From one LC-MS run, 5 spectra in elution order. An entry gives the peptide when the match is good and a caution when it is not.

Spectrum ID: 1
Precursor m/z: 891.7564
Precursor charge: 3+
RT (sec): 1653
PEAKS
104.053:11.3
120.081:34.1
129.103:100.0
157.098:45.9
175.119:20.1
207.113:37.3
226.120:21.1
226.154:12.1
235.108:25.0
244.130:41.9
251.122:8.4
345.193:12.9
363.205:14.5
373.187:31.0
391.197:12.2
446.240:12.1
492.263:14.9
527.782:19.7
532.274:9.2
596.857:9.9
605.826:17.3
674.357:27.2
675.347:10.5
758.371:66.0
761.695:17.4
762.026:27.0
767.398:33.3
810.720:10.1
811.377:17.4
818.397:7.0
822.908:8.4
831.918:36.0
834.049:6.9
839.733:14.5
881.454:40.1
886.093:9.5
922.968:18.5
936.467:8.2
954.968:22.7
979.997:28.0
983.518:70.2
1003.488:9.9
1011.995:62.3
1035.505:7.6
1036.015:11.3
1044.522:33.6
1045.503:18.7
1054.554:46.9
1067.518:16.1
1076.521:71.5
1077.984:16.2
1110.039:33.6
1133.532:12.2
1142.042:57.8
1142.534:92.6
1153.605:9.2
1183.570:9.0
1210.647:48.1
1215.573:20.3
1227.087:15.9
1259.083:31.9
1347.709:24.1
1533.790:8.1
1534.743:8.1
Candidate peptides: unassigned

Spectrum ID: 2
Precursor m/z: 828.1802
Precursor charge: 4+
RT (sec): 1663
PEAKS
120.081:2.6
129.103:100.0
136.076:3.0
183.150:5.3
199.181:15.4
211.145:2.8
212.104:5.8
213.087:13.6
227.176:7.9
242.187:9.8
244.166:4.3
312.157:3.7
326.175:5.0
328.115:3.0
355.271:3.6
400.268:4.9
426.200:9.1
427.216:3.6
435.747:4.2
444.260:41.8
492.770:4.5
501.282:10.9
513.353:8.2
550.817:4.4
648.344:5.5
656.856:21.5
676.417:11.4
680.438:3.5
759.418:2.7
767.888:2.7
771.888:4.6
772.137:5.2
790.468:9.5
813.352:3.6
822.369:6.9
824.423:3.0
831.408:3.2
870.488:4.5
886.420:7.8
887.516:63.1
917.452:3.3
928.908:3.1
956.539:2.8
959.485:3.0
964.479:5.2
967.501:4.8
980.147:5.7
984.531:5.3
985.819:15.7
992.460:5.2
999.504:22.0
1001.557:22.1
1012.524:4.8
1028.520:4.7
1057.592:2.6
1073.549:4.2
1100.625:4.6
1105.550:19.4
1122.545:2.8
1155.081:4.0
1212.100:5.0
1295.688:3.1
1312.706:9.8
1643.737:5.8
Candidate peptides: no reliable match

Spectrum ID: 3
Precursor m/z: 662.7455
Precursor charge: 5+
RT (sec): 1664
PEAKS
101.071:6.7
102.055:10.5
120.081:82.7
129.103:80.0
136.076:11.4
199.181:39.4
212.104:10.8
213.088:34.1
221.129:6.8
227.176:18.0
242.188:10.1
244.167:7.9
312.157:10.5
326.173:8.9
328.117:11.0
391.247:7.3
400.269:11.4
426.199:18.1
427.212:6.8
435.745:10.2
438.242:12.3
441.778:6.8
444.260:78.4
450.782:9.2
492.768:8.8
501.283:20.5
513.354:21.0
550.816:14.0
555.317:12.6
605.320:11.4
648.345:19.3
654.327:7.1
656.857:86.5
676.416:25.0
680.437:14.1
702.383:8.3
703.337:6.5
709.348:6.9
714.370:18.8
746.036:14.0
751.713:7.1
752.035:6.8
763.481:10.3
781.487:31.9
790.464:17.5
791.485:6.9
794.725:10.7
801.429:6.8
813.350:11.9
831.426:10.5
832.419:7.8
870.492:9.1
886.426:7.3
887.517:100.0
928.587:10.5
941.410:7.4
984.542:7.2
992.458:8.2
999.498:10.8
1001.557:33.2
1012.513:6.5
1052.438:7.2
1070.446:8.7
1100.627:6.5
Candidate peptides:
1. VLKPLD(+14.02)TFEQYKGM(+15.99)TTDPDVNPNYIRPK [0.60]
2. VLK(+14.02)PLDTFEQYKGM(+15.99)TTDPDVNPNYIRPK [0.15]
These differ only in where the modification sits.
Assigned peaks (first sequence): y2 244.167; y3 400.269; y4 513.354; y5 676.416; y6 790.464; y7 887.517; y7^2+ 444.260; y8 1001.557; y8^2+ 501.283; y9 1100.627; y9^2+ 550.816; y11^2+ 656.857; y11^3+ 438.242; y12^2+ 714.370; y19^3+ 751.713; y20^3+ 794.725; b6 680.437; b7 781.487; b7^2+ 391.247; b17^2+ 999.498; y1-H2O 129.103; y7-NH3 870.492; y7-NH3^2+ 435.745; y8-NH3 984.542; y8-NH3^2+ 492.768; y11-NH3^2+ 648.345; b7-H2O 763.481; b14-NH3^2+ 832.419; int(NP) 212.104; int(DP) 213.088; int(LK) 242.188; int(PDV) 312.157; int(DPD) 328.117; int(PDVN) 426.199; imm(Q) 101.071; imm(E) 102.055; imm(F) 120.081; imm(Y) 136.076

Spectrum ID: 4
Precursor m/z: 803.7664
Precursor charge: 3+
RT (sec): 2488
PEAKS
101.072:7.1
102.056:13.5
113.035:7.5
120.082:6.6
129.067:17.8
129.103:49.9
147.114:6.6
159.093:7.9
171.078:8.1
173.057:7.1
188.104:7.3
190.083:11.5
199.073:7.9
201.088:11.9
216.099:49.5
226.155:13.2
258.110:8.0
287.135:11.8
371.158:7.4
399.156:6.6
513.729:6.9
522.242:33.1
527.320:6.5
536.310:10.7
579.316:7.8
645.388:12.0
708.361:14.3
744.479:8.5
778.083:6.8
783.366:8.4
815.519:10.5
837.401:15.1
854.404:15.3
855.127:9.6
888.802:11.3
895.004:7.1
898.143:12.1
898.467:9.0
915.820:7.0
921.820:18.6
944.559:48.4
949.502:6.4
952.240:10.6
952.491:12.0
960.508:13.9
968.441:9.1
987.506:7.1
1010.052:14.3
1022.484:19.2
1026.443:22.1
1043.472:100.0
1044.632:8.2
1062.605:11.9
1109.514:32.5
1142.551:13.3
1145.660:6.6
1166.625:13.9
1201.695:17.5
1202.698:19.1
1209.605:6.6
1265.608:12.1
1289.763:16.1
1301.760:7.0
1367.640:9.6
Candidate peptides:
1. IRFLTLAEVTGVSGQEGDFE(+14.02)VK [0.80]
2. IRFLTLAEVTGVSGQEGD(+14.02)FEVK [0.05]
These differ only in where the modification sits.
Assigned peaks (first sequence): y1 147.114; y4 536.310; y6 708.361; y7 837.401; y9 1022.484; y10 1109.514; y12 1265.608; b6 744.479; b7 815.519; b8 944.559; b11 1201.695; y1-H2O 129.103; imm(Q) 101.072; imm(E) 102.056; imm(F) 120.082; b11 13C 1202.698

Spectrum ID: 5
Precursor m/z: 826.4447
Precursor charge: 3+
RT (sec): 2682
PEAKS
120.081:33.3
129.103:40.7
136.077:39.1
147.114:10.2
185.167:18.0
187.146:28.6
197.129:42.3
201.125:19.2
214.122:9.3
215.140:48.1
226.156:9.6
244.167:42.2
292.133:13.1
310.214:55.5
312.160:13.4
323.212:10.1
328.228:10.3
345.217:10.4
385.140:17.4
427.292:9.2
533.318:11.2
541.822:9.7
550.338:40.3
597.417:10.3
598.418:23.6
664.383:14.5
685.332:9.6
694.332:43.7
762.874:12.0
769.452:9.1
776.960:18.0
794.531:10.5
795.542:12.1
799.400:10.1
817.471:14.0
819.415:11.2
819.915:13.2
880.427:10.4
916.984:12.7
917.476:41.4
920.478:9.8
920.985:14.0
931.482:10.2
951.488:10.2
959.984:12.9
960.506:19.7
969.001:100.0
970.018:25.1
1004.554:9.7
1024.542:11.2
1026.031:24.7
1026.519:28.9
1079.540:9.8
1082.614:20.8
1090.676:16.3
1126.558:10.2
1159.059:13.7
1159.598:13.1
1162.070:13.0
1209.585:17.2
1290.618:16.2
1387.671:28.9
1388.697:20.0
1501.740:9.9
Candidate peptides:
1. ITLVNPPKINPP(+15.99)FDEFFFTPK [0.50]
Assigned peaks: y1 147.114; y2 244.167; y3 345.217; y10 1290.618; y11 1387.671; y11^2+ 694.332; y12 1501.740; y15^2+ 920.478; y16^2+ 969.001; y17^2+ 1026.031; b2 215.140; b3 328.228; b4 427.292; b10 1090.676; y1-H2O 129.103; y2-H2O 226.156; y11-H2O^2+ 685.332; y13-NH3^2+ 799.400; y16-H2O^2+ 959.984; y16-NH3^2+ 960.506; b2-H2O 197.129; b3-H2O 310.214; a2 187.146; int(VN) 214.122; int(PPK) 323.212; int(PPKIN) 550.338; imm(F) 120.081; y15^2+ 13C 920.985

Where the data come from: In terms of species, the sample is from Desulfofundulus sp. TPOSR. Conditions of this sample: strain: TPOSR (DSM 110707); genome: GCF_011393055.1; material: cells; treatment: lactate (20 mM) as electron donor; time: mid-exponential phase. Protease for the digest: trypsin. The instrument was Orbitrap Exploris 480, and the fragmentation method was HCD.